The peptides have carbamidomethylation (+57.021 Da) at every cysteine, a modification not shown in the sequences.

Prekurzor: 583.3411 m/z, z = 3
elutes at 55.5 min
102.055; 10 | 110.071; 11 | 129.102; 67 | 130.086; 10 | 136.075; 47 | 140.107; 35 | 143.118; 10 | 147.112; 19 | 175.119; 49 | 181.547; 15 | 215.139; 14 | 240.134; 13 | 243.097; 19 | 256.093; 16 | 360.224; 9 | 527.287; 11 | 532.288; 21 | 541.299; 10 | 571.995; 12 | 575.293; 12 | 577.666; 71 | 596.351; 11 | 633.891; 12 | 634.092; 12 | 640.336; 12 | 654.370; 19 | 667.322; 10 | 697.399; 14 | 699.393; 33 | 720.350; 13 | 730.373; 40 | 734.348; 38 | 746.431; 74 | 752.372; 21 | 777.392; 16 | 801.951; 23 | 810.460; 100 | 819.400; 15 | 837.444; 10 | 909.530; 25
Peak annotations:
175.119 y1
240.134 b2-NH3
577.666 prec-NH3^3
654.370 y10^2
699.393 y5
746.431 y11^2
801.951 y12-NH3^2
810.460 y12^2
909.530 y7
Rank 1: KQK[+56.0262]QNRPIPQWIR
P(correct): 0.90
Molecular formula: C79H130N26O19
Matched intensity: 42%
Cleavages seen: 6 of 12
Measured neutral mass: 1747.001 Da
Order taken from the database: Q4-R6, P7-I8, P9-I12

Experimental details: Species in the dataset: Escherichia coli and Homo sapiens. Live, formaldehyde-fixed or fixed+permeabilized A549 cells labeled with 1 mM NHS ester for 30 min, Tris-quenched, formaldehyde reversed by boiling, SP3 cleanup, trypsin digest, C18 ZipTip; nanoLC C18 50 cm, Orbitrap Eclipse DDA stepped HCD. Recorded for this sample: strain: A549; material: cells; treatment: 4% formaldehyde fixation; dose: 1 mM labeling reagent; time: 30 min labeling; medium: Ham's F-12K with 10% FBS. The proteins had been digested by trypsin. The measurements used Orbitrap Eclipse as the mass spectrometer and HCD for fragmentation.